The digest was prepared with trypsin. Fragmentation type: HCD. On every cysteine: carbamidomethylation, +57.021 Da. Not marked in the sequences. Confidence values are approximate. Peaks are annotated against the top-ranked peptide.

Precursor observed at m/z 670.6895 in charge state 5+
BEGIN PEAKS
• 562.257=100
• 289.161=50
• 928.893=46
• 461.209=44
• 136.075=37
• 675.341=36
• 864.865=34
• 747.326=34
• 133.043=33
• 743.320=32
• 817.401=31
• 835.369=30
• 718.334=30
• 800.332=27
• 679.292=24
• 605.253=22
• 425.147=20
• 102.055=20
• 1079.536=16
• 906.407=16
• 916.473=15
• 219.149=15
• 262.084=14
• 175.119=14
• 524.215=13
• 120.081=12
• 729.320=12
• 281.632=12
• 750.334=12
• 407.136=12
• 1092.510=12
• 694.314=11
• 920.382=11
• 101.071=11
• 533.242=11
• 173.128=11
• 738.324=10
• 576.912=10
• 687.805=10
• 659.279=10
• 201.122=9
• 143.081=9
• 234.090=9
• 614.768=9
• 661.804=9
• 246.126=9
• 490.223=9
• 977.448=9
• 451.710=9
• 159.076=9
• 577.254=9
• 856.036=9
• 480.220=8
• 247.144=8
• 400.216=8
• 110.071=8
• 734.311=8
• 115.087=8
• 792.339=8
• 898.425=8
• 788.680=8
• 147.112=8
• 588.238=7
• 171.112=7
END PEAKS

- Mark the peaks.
  y1 +R (175.119) | y2 +N (289.161) | y4 +GD (461.209) | y5 +T (562.257) | y5²⁺ (281.632) | y6 +I (675.341) | y7 +C (835.369) | y8 +A (906.407) | y9 +A (977.448) | y14²⁺ (747.326) | b2 +AA (143.081) | b5 +EAH (480.220) | b7 +VD (694.314) | b9²⁺ +AH (451.710) | b10²⁺ +Y (533.242) | b11²⁺ +Y (614.768) | b12²⁺ +E (679.292) | b13²⁺ +Q (743.320) | b15²⁺ +NE (864.865) | b15³⁺ (576.912) | b16²⁺ +Q (928.893) | b20³⁺ (738.324) | b13-H2O²⁺ (734.311) | b16-NH3²⁺ (920.382) | a2 (115.087) | int. TG (159.076) | int. TC-CO (234.090) | int. TC (262.084) | imm. Q (101.071) | imm. E (102.055) | imm. H (110.071) | imm. C(cam) (133.043) | imm. Y (136.075)

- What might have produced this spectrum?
  AAEAHVDAHYYEQNEQPTGTCAACITGDNR
Posterior probability: 0.99

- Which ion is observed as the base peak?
  m/z 562.257 represents y5, namely the last 5 residues (TGDNR), charge 1+.

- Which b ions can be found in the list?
  b2, b5, b7, b9, b10, b11, b12, b13, b15, b16 and b20.

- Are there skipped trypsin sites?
  No.